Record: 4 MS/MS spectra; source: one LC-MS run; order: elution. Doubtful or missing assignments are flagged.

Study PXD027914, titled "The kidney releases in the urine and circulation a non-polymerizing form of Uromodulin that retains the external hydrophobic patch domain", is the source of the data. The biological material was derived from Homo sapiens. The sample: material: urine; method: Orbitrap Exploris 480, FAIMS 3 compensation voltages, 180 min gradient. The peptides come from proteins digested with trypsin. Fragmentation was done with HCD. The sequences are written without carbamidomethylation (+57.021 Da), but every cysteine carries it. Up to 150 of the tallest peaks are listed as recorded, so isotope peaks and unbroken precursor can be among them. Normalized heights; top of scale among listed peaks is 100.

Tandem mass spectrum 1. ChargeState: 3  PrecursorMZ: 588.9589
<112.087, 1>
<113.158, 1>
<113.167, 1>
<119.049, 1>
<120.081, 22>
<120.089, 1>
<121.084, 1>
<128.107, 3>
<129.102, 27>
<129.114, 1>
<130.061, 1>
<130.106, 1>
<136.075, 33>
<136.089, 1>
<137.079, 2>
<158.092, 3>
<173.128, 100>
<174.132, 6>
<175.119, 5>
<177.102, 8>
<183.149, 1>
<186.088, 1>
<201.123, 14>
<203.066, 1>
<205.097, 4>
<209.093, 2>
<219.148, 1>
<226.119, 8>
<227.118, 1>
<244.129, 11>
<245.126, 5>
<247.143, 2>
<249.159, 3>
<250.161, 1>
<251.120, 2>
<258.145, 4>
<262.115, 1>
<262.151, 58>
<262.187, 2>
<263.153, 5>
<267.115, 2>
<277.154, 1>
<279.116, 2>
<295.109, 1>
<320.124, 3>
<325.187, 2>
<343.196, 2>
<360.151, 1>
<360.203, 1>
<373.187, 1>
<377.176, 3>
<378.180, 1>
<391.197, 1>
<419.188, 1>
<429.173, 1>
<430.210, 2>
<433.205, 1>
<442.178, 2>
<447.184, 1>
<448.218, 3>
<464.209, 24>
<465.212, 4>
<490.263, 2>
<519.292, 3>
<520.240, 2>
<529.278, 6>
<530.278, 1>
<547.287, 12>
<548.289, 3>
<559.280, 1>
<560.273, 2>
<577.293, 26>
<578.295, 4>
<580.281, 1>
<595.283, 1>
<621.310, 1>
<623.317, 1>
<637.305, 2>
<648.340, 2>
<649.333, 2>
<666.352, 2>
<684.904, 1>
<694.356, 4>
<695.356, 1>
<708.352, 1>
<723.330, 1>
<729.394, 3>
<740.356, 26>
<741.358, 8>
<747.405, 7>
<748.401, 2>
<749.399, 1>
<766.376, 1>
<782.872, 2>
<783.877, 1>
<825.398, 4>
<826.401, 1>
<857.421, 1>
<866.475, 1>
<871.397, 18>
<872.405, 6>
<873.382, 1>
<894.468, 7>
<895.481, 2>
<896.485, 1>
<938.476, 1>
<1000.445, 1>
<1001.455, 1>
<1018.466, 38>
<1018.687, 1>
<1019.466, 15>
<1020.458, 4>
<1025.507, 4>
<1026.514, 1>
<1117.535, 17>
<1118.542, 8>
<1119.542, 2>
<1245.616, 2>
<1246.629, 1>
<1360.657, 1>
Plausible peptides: {"SLGFDKVFMYLSDSR": "99%"}
Monoisotopic mass: 1763.8553 Da; Explained intensity: 81%; Bond coverage: 13 of 14; Protein: Uromodulin (UMOD, P07911)
Identified fragments: y1+ +R at 175.119, y2+ +S at 262.151, y3+ +D at 377.176, y4+ +S at 464.209, y5+ +L at 577.293, y6+ +Y at 740.356, y7+ +M at 871.397, y8+ +F at 1018.466, y9+ +V at 1117.535, y10+ +K at 1245.616, y10++ at 623.317, y11+ +D at 1360.657, y13++ +GF at 782.872, b2+ +SL at 201.123, b3+ +G at 258.145, b5+ +FD at 520.240, b6+ +K at 648.340, b7+ +V at 747.405, b8+ +F at 894.468, b9+ +M at 1025.507, y1-NH3+ at 158.092, y2-NH3+ at 245.126, y3-NH3+ at 360.151, y4-NH3+ at 447.184, y6-NH3+ at 723.330, y8-H2O+ at 1000.445, b7-H2O+ at 729.394, a2+ at 173.128, a8+ at 866.475, internal GF-CO at 177.102, internal SD at 203.066, internal GF at 205.097, internal VF-CO at 219.148, internal DK at 244.129, internal VF at 247.143, internal YL-CO at 249.159, internal FM-CO at 251.120, internal MY-CO at 267.115, internal YL at 277.154, internal FM at 279.116, internal MY at 295.109, internal GFD at 320.124, internal DKV at 343.196, internal FDK at 391.197, internal LGFD at 433.205, internal FMY at 442.178, internal GFDK at 448.218, internal FDKV at 490.263, R-NH3 immonium at 112.087, F immonium at 120.081, R immonium at 129.114, Y immonium at 136.075, F immonium isotope at 121.084, Y immonium isotope at 137.079, a2+ isotope at 174.132, internal YL-CO isotope at 250.161, y2+ isotope at 263.153, y3+ isotope at 378.180, y4+ isotope at 465.212, y5+ isotope at 578.295, y6+ isotope at 741.358, y7+ isotope at 872.405, y8+ isotope at 1019.466, b9+ isotope at 1026.514, y9+ isotope at 1118.542, y9+ 2nd isotope at 1119.542, y10+ isotope at 1246.629

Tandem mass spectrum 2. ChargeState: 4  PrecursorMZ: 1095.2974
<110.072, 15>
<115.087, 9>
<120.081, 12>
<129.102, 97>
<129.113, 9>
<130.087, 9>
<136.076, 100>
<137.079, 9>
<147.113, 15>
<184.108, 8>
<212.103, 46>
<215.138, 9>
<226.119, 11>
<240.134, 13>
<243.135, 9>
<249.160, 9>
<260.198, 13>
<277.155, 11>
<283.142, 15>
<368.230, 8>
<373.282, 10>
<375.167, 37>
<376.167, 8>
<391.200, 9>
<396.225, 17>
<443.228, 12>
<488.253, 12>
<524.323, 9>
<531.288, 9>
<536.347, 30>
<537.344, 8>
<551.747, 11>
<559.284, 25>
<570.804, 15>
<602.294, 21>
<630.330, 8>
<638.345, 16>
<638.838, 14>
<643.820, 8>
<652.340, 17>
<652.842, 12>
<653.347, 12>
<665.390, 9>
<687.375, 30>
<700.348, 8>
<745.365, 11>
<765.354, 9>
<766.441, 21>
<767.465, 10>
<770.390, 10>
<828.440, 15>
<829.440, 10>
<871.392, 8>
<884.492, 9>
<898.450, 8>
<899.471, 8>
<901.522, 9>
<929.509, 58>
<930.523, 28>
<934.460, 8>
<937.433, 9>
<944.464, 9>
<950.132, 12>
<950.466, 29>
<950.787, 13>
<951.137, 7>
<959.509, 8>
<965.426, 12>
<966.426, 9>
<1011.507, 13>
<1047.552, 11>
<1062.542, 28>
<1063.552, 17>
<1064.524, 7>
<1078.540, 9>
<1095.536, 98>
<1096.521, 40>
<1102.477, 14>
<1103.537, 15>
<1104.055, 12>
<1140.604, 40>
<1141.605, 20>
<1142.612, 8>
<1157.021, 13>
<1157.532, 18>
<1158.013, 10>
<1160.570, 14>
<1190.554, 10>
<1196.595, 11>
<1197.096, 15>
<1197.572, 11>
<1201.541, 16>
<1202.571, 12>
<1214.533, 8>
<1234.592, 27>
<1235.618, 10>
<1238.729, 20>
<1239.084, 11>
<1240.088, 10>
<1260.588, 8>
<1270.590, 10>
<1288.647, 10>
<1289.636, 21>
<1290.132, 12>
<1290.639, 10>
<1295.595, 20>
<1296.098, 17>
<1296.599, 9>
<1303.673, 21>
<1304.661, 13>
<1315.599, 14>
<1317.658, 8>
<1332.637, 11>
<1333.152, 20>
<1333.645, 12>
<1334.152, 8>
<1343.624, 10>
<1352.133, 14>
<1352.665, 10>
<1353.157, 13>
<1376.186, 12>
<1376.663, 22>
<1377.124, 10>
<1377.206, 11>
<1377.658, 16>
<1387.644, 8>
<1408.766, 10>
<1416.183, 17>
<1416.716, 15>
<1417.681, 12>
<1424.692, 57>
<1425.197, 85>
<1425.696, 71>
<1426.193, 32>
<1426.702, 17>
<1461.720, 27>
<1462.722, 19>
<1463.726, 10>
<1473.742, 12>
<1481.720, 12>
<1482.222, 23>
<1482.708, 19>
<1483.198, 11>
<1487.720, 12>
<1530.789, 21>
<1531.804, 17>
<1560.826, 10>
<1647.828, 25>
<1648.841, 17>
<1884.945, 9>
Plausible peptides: {"LEKPQGLYPNYLNPSSGQWGQHHVSVGGLGDSFYEYLLK": "99%"}
Monoisotopic mass: 4377.1495 Da; Explained intensity: 57%; Bond coverage: 23 of 38; Protein: Mannosyl-oligosaccharide 1,2-alpha-mannosidase IA (MAN1A1, P33908)
Identified fragments: y1+ +K at 147.113, y2+ +L at 260.198, y3+ +L at 373.282, y4+ +Y at 536.347, y5+ +E at 665.390, y6+ +Y at 828.440, y8+ +SF at 1062.542, y10+ +GD at 1234.592, y13+ +GGL at 1461.720, y14+ +V at 1560.826, y15+ +S at 1647.828, y20++ at 1103.537, y21++ +W at 1196.595, y24++ +SGQ at 1332.637, y25++ +S at 1376.186, y26++ +P at 1424.692, y26+++ at 950.132, y27++ +N at 1481.720, b2+ +LE at 243.135, b7+ at 766.441, b8+ +Y at 929.509, b10+ +PN at 1140.604, b10++ at 570.804, b11+ +Y at 1303.673, b11++ at 652.340, b13+ +LN at 1530.789, b27++ at 1487.720, y1-H2O+ at 129.102, y1-NH3+ at 130.087, y9-NH3+ at 1160.570, y26-NH3++ at 1416.183, b11-NH3++ at 643.820, b19-NH3++ at 1078.540, b22-H2O++ at 1239.084, a2+ at 215.138, a8+ at 901.522, internal PN-CO at 184.108, internal PN at 212.103, internal PQ at 226.119, internal LY-CO at 249.160, internal LY at 277.155, internal PQG at 283.142, internal YPN at 375.167, internal NYL at 391.200, internal PQGL at 396.225, internal LYPN at 488.253, internal PNYLN at 602.294, H immonium at 110.072, F immonium at 120.081, Y immonium at 136.076, Y immonium isotope at 137.079, internal YPN isotope at 376.167, b11++ isotope at 652.842, b11++ 2nd isotope at 653.347, y6+ isotope at 829.440, y26+++ isotope at 950.466, y8+ isotope at 1063.552, b10+ isotope at 1141.605, b10+ 2nd isotope at 1142.612, y21++ isotope at 1197.096, y26++ isotope at 1425.197, y26++ 2nd isotope at 1425.696, y26++ 3rd isotope at 1426.193, y13+ isotope at 1462.722, y13+ 2nd isotope at 1463.726, y27++ isotope at 1482.222, b13+ isotope at 1531.804, y15+ isotope at 1648.841

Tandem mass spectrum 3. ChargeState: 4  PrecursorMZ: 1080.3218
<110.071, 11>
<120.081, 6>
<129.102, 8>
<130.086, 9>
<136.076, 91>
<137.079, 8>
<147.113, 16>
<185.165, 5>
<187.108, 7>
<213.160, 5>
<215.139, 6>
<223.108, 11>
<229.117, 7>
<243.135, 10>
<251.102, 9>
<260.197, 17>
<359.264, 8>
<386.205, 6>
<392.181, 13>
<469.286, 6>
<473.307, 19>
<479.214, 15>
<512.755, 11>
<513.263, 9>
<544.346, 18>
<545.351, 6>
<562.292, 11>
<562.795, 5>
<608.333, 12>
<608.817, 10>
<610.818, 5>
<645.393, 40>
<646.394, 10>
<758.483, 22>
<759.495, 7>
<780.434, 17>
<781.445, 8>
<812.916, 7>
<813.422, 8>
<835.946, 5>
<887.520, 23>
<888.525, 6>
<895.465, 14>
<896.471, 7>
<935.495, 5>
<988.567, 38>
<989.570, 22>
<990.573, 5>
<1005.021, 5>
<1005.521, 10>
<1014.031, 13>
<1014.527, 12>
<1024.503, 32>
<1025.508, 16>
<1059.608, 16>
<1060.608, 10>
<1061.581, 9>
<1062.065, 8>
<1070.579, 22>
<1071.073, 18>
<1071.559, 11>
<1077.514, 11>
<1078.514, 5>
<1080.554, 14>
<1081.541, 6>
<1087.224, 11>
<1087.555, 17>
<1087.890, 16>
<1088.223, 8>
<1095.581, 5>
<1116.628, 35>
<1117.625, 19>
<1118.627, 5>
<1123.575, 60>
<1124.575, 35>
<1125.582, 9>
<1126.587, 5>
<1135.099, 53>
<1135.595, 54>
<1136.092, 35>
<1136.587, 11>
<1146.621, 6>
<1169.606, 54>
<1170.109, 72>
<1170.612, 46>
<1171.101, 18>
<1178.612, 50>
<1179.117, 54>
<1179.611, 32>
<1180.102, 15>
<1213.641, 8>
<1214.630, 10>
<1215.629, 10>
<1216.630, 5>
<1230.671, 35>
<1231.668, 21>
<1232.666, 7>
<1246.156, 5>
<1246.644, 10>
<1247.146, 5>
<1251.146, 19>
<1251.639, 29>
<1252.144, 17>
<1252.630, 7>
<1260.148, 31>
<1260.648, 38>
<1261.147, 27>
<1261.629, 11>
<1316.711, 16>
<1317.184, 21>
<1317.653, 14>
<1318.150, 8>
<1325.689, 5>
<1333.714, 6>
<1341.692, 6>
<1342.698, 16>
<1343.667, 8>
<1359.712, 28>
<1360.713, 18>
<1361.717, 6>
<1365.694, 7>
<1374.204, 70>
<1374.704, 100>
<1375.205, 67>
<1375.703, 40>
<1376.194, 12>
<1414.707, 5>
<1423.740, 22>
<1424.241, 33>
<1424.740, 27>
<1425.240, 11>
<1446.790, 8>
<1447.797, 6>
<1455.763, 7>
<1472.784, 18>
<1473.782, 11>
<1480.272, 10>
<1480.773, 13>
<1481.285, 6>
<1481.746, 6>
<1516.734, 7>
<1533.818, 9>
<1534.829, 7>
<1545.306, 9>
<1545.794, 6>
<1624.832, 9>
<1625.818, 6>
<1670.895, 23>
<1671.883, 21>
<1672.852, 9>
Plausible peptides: {"VNVRPVDDEVPILSHPTGTLESYLDVLENGATEITANVIK": "99%"}
Monoisotopic mass: 4317.2380 Da; Explained intensity: 84%; Bond coverage: 30 of 39; Protein: FRAS1-related extracellular matrix protein 2 (FREM2, Q5SZK8)
Identified fragments: y1+ +K at 147.113, y2+ +I at 260.197, y3+ +V at 359.264, y4+ +N at 473.307, y5+ +A at 544.346, y6+ +T at 645.393, y7+ +I at 758.483, y8+ +E at 887.520, y9+ +T at 988.567, y10+ +A at 1059.608, y11+ +G at 1116.628, y12+ +N at 1230.671, y13+ +E at 1359.712, y14+ +L at 1472.784, b4+ at 469.286, b7+ +PVD at 780.434, b8+ +D at 895.465, b9+ +E at 1024.503, b9++ at 512.755, b10+ +V at 1123.575, b10++ at 562.292, b11++ +P at 610.818, b12+ +I at 1333.714, b13+ +L at 1446.790, b14+ +S at 1533.818, b15+ +H at 1670.895, b15++ at 835.946, b19++ at 1014.031, b20++ +L at 1070.579, b21++ +E at 1135.099, b22++ +S at 1178.612, b23++ +Y at 1260.148, b25++ +LD at 1374.204, b26++ +V at 1423.740, b27++ +L at 1480.272, b30+++ +ENG at 1087.224, y1-H2O+ at 129.102, y1-NH3+ at 130.086, y12-NH3+ at 1213.641, y13-H2O+ at 1341.692, y13-NH3+ at 1342.698, y14-NH3+ at 1455.763, b19-H2O++ at 1005.021, b19-NH3++ at 1005.521, b20-NH3++ at 1062.065, b22-H2O++ at 1169.606, b23-H2O++ at 1251.146, a10+ at 1095.581, internal VL-CO at 185.165, internal VL at 213.160, internal TL at 215.139, internal SY-CO at 223.108, internal EV at 229.117, internal LE at 243.135, internal SY at 251.102, internal TANV at 386.205, internal YLD at 392.181, internal SYLD at 479.214, H immonium at 110.071, Y immonium at 136.076, Y immonium isotope at 137.079, y5+ isotope at 545.351, b10++ isotope at 562.795, y6+ isotope at 646.394, y8+ isotope at 888.525, b8+ isotope at 896.471, y9+ isotope at 989.570, y9+ 2nd isotope at 990.573, b19++ isotope at 1014.527, b9+ isotope at 1025.508, y10+ isotope at 1060.608, b20++ isotope at 1071.073, b30+++ isotope at 1087.555, b30+++ 2nd isotope at 1087.890, b30+++ 3rd isotope at 1088.223, y11+ isotope at 1117.625, y11+ 2nd isotope at 1118.627, b10+ isotope at 1124.575, b10+ 2nd isotope at 1125.582, b10+ 3rd isotope at 1126.587, b21++ isotope at 1135.595, b21++ 2nd isotope at 1136.092, b21++ 3rd isotope at 1136.587, b22-H2O++ isotope at 1170.109, b22-H2O++ 2nd isotope at 1170.612, b22++ isotope at 1179.117, b22++ 2nd isotope at 1179.611, y12+ isotope at 1231.668, y12+ 2nd isotope at 1232.666, b23-H2O++ isotope at 1251.639, b23-H2O++ 2nd isotope at 1252.144, b23++ isotope at 1260.648, b23++ 2nd isotope at 1261.147, y13+ isotope at 1360.713, y13+ 2nd isotope at 1361.717, b25++ isotope at 1374.704, b25++ 2nd isotope at 1375.205, b25++ 3rd isotope at 1375.703, b26++ isotope at 1424.241, b26++ 2nd isotope at 1424.740, b26++ 3rd isotope at 1425.240, b13+ isotope at 1447.797, y14+ isotope at 1473.782, b27++ isotope at 1480.773, b27++ 2nd isotope at 1481.285, b14+ isotope at 1534.829

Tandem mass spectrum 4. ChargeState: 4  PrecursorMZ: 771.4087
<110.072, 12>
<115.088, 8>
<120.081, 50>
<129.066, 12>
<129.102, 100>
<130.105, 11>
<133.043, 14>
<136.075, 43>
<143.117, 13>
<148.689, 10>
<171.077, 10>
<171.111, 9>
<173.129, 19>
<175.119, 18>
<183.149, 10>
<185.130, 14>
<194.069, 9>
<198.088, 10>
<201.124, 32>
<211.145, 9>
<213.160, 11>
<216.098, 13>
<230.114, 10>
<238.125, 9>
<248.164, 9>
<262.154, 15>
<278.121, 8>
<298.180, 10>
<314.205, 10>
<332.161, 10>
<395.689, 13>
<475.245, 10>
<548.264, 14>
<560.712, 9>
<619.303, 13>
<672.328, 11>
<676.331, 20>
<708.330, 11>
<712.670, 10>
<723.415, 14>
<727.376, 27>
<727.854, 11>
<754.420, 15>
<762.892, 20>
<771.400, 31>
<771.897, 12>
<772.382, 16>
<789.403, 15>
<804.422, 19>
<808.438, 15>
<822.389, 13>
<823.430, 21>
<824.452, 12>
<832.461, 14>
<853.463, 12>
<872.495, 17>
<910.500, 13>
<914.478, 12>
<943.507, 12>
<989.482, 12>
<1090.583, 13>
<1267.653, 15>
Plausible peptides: {"KVETNM[+15.9949]AFSPFSIASLLTQVLLGAGENTK": "60%"}
Identified fragments: y2+ +TK at 248.164, y5+ +GEN at 548.264, y6+ +A at 619.303, y7+ +G at 676.331, y8+ +L at 789.403, b7++ at 395.689, y1-H2O+ at 129.102, b2-NH3+ at 211.145, p++++ at 771.400, F immonium at 120.081, y1-H2O+ isotope at 130.105